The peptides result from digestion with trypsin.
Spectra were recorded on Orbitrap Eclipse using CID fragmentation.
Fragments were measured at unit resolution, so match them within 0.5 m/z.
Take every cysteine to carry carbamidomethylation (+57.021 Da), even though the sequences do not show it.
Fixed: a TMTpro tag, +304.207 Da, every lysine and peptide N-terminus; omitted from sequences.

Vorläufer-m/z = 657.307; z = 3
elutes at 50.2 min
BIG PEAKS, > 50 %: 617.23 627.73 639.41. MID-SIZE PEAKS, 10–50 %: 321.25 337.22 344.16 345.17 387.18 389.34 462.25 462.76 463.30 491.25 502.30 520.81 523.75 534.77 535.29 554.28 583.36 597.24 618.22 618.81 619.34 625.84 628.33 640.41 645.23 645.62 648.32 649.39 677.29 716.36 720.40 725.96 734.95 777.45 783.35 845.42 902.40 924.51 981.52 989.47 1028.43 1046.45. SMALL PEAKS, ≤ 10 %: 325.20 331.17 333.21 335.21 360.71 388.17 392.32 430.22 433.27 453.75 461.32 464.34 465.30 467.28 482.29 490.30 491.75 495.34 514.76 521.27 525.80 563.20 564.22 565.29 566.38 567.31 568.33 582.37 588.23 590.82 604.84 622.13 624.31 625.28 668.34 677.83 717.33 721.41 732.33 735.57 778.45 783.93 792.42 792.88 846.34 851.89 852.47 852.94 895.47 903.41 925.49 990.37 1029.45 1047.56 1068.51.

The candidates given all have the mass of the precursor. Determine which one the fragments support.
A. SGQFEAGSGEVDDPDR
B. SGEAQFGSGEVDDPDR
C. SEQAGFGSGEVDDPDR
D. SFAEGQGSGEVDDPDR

C, which is SEQAGFGSGEVDDPDR. b and y ions that find a matching peak: 15 for A, 17 for B, 20 for C and 15 for D.

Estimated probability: 0.99
Identified fragments: [(387.18, "y3"), (502.30, "y4"), (617.23, "y5"), (716.36, "y6"), (845.42, "y7"), (902.40, "y8"), (989.47, "y9"), (495.34, "y9^2+"), (1046.45, "y10"), (523.75, "y10^2+"), (597.24, "y11^2+"), (625.84, "y12^2+"), (392.32, "b1"), (521.27, "b2"), (720.40, "b4"), (777.45, "b5"), (924.51, "b6"), (462.76, "b6^2+"), (981.52, "b7"), (491.25, "b7^2+"), (1068.51, "b8"), (534.77, "b8^2+"), (627.73, "b10^2+"), (677.29, "b11^2+"), (734.95, "b12^2+"), (792.42, "b13^2+"), (388.17, "y3 isotope"), (618.22, "y5 isotope"), (717.33, "y6 isotope"), (721.41, "b4 isotope"), (778.45, "b5 isotope"), (846.34, "y7 isotope"), (903.41, "y8 isotope"), (925.49, "b6 isotope"), (990.37, "y9 isotope"), (1047.56, "y10 isotope")]